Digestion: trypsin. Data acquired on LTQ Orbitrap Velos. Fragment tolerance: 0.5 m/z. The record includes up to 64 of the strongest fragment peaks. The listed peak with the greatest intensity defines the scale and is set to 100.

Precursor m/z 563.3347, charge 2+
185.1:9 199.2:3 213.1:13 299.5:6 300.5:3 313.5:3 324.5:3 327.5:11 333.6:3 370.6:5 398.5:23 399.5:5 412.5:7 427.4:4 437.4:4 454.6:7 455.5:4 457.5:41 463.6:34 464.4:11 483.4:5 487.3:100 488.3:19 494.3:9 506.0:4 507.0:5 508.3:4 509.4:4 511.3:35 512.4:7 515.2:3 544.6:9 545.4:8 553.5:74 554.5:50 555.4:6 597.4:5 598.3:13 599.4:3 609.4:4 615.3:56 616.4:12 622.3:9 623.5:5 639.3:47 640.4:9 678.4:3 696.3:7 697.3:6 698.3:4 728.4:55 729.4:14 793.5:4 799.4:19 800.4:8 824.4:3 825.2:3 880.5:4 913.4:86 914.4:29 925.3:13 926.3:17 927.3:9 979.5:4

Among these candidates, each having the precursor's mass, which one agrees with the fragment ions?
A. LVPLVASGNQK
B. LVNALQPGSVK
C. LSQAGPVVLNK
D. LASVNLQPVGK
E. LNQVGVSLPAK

Choice B, LVNALQPGSVK.

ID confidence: near certain, 99%
Labelled peaks: 487.3 y5, 913.4 y9, 615.3 y6, 728.4 y7, 639.3 b6, 457.5 y9(2+), 511.3 b5, 914.4 y9 M+1, 799.4 y8, 488.3 y5 M+1, 729.4 y7 M+1, 213.1 b2, 598.3 y6-NH3, 616.4 y6 M+1, 622.3 b6-NH3, 494.3 b5-NH3, 640.4 b6 M+1, 185.1 a2, 800.4 y8 M+1, 512.4 b5 M+1, 623.5 b6-NH3 M+1, 880.5 b9, 793.5 b8, 979.5 b10, 599.4 y6-NH3 M+1